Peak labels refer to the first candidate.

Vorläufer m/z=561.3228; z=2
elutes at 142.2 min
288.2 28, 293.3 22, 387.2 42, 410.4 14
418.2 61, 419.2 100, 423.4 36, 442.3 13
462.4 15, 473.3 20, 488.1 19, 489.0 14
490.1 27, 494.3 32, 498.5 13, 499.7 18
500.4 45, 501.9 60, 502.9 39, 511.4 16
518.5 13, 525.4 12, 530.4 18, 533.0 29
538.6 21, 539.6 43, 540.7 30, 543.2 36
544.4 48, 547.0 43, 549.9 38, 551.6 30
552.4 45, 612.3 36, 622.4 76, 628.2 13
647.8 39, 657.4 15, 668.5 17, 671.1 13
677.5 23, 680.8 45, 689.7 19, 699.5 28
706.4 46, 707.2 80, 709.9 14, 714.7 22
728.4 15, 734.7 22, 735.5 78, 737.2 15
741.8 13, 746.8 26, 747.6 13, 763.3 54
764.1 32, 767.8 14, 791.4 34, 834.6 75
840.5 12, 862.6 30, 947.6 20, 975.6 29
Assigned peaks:
288.2 → b2
387.2 → b3
423.4 → y3
494.3 → y4
500.4 → b4
552.4 → p-H2O^2
622.4 → y5
699.5 → b6
735.5 → y6
834.6 → y7
862.6 → b7
947.6 → y8
975.6 → b8
Proposed sequence: (+43.01)-MIVLQAYIK - very likely
Formula: C52H88N12O13S
Precursor mass error: -0.4 ppm
Backbone bonds with an ion: 8 of 8
Protein: Putative monooxygenase YcnE (ycnE, P94425)
Protein positions: 1-9
Taxon: Bacillus subtilis
Measured neutral mass: 1120.631 Da

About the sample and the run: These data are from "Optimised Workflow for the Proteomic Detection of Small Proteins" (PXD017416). Origin (species): Bacillus subtilis subsp. subtilis str. 168. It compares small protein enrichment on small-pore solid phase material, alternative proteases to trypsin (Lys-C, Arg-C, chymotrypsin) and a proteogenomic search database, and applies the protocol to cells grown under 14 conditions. Sample conditions: strain: 168 trp+; material: cells; extract: Lys-C digest; method: LTQ Orbitrap Elite, CID. The proteins underwent trypsin digestion. For these spectra the fragmentation method was CID. Fragment tolerance: 0.5 m/z.